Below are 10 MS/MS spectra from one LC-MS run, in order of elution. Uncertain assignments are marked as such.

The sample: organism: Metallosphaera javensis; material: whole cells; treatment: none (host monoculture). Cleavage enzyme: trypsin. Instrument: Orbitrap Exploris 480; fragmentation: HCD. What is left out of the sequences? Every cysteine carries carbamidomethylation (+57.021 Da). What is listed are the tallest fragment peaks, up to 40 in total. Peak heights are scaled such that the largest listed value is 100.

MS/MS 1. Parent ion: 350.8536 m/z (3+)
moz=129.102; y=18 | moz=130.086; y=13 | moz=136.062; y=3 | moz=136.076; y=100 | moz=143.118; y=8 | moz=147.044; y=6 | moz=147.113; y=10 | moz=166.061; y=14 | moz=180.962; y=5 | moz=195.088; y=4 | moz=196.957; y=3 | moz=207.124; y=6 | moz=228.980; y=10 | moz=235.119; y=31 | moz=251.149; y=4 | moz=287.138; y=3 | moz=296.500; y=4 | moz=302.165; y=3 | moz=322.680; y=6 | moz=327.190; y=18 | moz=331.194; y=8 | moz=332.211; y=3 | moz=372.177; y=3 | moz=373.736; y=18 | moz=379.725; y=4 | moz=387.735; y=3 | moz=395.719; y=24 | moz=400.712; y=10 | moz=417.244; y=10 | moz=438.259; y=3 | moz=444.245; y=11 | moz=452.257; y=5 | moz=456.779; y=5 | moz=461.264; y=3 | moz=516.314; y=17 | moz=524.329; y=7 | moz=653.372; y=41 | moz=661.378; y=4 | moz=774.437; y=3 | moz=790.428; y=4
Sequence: YPHHVIRE - near certain, 98%
Peaks accounted for: 136.076 imm. Y; 207.124 int. PH-CO; 235.119 int. PH; 287.138 y2-NH3; 296.500 y7^3; 327.190 y5^2; 372.177 int. PHH; 395.719 y6^2; 417.244 y3; 444.245 y7^2; 516.314 y4; 653.372 y5; 790.428 y6

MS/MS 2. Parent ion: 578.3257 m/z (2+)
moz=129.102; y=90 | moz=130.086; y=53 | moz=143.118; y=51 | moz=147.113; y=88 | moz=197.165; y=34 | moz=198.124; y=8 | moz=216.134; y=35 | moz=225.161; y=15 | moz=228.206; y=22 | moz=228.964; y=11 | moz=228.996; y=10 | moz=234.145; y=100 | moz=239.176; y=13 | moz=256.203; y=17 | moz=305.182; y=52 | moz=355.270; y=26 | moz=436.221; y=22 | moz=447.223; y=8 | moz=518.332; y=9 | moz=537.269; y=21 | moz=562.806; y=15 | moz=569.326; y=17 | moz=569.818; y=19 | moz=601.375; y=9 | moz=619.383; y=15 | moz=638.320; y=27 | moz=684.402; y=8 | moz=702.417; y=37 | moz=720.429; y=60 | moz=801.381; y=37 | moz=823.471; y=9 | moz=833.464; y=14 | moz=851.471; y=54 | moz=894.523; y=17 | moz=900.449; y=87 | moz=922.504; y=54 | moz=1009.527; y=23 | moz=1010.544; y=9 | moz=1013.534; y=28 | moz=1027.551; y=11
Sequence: K[+14.0157]IVYTTMASK - very likely, 90%
Peaks accounted for: 129.102 y1-H2O; 130.086 y1-NH3; 147.113 y1; 216.134 y2-H2O; 228.206 a2; 234.145 y2; 239.176 b2-NH3; 256.203 b2; 305.182 y3; 355.270 b3; 436.221 y4; 518.332 b4; 537.269 y5; 569.326 precursor-H2O^2; 569.818 precursor-NH3^2; 601.375 b5-H2O; 619.383 b5; 638.320 y6; 702.417 b6-H2O; 720.429 b6; 801.381 y7; 823.471 a7; 833.464 b7-H2O; 851.471 b7; 900.449 y8; 922.504 b8; 1009.527 b9; 1013.534 y9

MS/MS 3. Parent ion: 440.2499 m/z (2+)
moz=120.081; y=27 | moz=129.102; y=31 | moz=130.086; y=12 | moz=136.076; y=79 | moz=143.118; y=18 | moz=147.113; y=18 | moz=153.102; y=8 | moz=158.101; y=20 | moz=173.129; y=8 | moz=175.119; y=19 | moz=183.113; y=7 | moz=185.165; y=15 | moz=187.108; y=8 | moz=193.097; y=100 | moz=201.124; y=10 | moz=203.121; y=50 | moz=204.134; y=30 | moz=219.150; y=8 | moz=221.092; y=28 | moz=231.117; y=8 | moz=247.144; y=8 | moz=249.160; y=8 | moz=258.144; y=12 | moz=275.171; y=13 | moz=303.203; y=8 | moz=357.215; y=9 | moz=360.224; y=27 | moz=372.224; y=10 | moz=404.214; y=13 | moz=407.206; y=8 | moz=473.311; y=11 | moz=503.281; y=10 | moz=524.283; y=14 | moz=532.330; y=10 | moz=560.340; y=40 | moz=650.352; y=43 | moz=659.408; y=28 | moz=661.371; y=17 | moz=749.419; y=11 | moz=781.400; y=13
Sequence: GYVSIGVGK - near certain, 99%
Peaks accounted for: 129.102 y1-H2O; 130.086 y1-NH3; 136.076 imm. Y; 147.113 y1; 173.129 int. SI-CO; 183.113 int. SI-H2O; 187.108 y2-NH3; 193.097 a2; 201.124 int. SI; 204.134 y2; 221.092 b2; 258.144 int. SIG; 303.203 y3; 357.215 int. VSIG; 360.224 y4; 473.311 y5; 560.340 y6; 659.408 y7

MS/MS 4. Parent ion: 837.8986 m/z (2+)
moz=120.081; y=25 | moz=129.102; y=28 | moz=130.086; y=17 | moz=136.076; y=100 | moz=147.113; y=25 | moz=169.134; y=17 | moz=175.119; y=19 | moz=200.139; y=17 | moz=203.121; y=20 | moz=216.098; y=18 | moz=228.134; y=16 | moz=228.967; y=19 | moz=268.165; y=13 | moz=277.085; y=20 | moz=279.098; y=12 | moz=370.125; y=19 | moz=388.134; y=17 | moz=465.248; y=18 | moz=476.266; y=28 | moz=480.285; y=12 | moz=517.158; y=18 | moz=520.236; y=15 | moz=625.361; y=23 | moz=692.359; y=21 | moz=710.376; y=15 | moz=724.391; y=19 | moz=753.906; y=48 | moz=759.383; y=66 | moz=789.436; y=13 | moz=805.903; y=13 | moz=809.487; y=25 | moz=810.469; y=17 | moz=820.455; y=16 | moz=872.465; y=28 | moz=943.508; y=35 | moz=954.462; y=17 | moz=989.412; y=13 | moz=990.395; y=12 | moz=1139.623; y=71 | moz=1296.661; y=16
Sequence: EEEM[+15.9949]PVALPADGMIR selected as M+1 - near certain, 99%
Peaks accounted for: 175.119 y1; 268.165 int. PVA; 370.125 b3-H2O; 388.134 b3; 476.266 y4; 517.158 b4-H2O; 759.383 y7; 872.465 y8; 943.508 y9; 1139.623 y11

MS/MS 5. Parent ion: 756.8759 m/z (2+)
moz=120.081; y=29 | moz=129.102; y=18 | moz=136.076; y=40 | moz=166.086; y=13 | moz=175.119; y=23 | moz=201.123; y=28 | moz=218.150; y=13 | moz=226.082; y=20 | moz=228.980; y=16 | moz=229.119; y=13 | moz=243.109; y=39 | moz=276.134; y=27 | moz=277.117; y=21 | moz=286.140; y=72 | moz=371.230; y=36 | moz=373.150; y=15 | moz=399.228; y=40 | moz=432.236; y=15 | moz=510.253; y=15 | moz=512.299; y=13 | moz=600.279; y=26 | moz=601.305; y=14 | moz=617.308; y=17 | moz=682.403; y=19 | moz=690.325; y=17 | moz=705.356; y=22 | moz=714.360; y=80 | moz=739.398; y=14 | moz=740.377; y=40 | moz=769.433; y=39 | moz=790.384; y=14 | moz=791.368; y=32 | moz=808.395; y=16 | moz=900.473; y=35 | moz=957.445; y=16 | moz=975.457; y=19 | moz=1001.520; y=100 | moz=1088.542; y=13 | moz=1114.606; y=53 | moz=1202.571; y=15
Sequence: QNVDLHTPSLNQF - very likely, 85%
Peaks accounted for: 120.081 imm. F; 166.086 y1; 226.082 b2-NH3; 243.109 b2; 276.134 y2-H2O; 277.117 y2-NH3; 286.140 int. TPS; 601.305 b11-H2O^2; 690.325 b6-NH3; 705.356 y6; 790.384 b7-H2O; 791.368 b7-NH3; 808.395 b7; 975.457 b9-NH3; 1088.542 b10-NH3; 1202.571 b11-NH3

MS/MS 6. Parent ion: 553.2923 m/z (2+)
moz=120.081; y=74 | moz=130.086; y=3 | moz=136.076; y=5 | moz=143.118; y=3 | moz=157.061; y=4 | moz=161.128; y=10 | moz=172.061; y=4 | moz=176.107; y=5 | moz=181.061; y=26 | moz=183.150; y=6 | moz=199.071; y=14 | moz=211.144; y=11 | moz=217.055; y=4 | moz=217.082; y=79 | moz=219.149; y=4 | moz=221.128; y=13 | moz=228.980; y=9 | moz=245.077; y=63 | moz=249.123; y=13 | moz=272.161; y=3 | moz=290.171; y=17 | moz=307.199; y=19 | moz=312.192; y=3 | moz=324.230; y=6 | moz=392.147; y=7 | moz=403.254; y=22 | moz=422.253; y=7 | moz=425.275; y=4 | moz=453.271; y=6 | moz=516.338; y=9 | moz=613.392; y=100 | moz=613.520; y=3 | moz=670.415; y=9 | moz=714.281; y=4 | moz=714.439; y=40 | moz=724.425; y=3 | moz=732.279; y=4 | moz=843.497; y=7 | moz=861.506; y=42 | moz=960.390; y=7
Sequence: DEFTPLLEK[+14.0157] - likely, 80%; else DEFTPLLE[+14.0157]K - long shot, 10%
Peaks accounted for (first sequence): 120.081 imm. F; 143.118 y1-H2O; 161.128 y1; 183.150 int. PL-CO; 211.144 int. PL; 217.082 a2; 221.128 int. FT-CO; 245.077 b2; 249.123 int. FT; 272.161 y2-H2O; 290.171 y2; 307.199 y5^2; 312.192 int. TPL; 324.230 int. PLL; 392.147 b3; 403.254 y3; 422.253 y7-H2O^2; 425.275 int. TPLL; 453.271 int. PLLE; 516.338 y4; 613.392 y5; 714.439 y6; 843.497 y7-H2O; 861.506 y7

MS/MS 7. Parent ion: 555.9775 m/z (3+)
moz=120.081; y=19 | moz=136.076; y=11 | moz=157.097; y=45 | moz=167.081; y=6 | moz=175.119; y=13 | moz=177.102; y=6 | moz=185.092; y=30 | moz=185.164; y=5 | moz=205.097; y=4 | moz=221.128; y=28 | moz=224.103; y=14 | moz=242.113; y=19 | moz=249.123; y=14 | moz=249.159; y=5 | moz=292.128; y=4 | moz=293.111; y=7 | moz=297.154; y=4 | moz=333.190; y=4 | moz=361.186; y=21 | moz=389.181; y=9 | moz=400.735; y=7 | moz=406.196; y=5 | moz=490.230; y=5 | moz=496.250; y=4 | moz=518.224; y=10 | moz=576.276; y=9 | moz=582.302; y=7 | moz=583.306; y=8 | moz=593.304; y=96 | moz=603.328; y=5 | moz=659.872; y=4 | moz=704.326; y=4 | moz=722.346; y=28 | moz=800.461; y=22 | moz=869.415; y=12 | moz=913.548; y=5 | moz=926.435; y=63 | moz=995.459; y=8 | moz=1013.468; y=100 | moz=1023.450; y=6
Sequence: TFVVYE[+14.0157]LPSE[+14.0157]IGRK - long shot, 15%; else TFVVYE[+14.0157]LPSEIGR[+14.0157]K - long shot, 15%; else TFVVYE[+14.0157]LPSEIGRK[+14.0157] - long shot, 5%
Peaks accounted for (first sequence): 120.081 imm. F; 136.076 imm. Y; 221.128 a2; 249.123 b2; 400.735 y7^2; 659.872 y11^2; 800.461 y7; 913.548 y8

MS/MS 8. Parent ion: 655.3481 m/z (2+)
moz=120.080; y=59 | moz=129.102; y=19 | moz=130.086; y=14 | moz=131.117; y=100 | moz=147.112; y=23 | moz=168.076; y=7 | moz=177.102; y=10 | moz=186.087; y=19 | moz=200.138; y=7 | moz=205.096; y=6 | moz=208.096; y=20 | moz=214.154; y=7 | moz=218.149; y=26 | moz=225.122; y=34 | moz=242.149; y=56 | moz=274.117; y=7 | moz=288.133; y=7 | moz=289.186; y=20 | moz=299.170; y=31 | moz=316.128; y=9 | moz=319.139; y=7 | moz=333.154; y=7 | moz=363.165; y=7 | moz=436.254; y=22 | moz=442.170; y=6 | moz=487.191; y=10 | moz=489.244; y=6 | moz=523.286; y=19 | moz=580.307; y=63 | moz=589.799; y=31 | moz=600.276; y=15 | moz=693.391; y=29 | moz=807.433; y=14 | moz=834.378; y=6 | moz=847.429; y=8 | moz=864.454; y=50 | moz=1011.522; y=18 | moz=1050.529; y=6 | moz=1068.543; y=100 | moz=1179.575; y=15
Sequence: IQGFGNLGSFAAK - near certain, 99%
Peaks accounted for: 120.080 imm. F; 129.102 y1-H2O; 130.086 y1-NH3; 147.112 y1; 177.102 int. GF-CO; 186.087 int. QG; 200.138 y2-H2O; 205.096 int. GF; 214.154 a2; 218.149 y2; 225.122 b2-NH3; 242.149 b2; 289.186 y3; 299.170 b3; 319.139 int. FGN; 333.154 int. QGF; 363.165 int. GSFA; 436.254 y4; 523.286 y5; 580.307 y6; 589.799 y12-H2O^2; 600.276 b6-NH3; 693.391 y7; 807.433 y8; 847.429 y9-NH3; 864.454 y9; 1011.522 y10; 1050.529 y11-H2O; 1068.543 y11; 1179.575 y12-NH3

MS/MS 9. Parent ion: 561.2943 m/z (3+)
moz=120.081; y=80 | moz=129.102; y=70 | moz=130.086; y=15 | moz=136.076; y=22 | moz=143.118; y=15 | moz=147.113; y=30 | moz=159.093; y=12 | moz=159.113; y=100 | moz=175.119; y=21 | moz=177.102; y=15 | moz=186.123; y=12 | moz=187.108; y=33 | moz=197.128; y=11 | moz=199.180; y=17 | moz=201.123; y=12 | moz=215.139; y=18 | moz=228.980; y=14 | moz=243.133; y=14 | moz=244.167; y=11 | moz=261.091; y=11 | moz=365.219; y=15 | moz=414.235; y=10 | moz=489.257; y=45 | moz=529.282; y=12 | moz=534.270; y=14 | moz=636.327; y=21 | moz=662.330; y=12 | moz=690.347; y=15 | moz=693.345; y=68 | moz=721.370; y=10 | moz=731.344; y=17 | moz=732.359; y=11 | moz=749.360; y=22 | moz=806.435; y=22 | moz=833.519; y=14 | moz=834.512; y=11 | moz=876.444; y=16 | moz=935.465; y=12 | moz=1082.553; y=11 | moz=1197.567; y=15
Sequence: NALGKDFEIGFGWAR selected as M+1 - very likely, 90%
Peaks accounted for: 120.081 imm. F; 159.093 imm. W; 175.119 y1; 414.235 int. LGKD; 489.257 y4; 636.327 y5; 693.345 y6; 806.435 y7; 935.465 y8; 1082.553 y9; 1197.567 y10

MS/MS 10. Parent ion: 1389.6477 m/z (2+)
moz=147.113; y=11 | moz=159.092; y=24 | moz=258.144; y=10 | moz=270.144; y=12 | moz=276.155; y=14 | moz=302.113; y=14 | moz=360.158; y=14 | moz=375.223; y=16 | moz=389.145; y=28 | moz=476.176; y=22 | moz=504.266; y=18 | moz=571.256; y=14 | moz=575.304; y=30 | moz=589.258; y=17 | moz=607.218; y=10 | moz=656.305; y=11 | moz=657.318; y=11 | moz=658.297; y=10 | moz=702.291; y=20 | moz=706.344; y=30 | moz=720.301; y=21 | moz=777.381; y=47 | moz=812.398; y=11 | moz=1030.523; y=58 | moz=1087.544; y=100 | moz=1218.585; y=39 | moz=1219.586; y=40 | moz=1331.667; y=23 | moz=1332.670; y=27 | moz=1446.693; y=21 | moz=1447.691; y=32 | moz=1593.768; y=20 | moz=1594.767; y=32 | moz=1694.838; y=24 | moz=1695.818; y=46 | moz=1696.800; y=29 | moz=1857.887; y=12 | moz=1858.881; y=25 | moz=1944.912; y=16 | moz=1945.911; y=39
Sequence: LSSWDMLSYTFDLMGPGVAMAEVEK selected as M+1 - near certain, 99%
Peaks accounted for: 147.113 y1; 159.092 imm. W; 258.144 y2-H2O; 270.144 b3-H2O; 276.155 y2; 302.113 int. WD; 360.158 int. DML; 375.223 y3; 389.145 int. SWD; 476.176 int. SSWD; 504.266 y4; 571.256 b5-H2O; 575.304 y5; 589.258 b5; 702.291 b6-H2O; 706.344 y6; 720.301 b6; 777.381 y7; 1030.523 y10; 1087.544 y11; 1218.585 y12; 1219.586 y12+i; 1331.667 y13; 1332.670 y13+i; 1446.693 y14; 1447.691 y14+i; 1593.768 y15; 1594.767 y15+i; 1857.887 y17; 1858.881 y17+i; 1944.912 y18; 1945.911 y18+i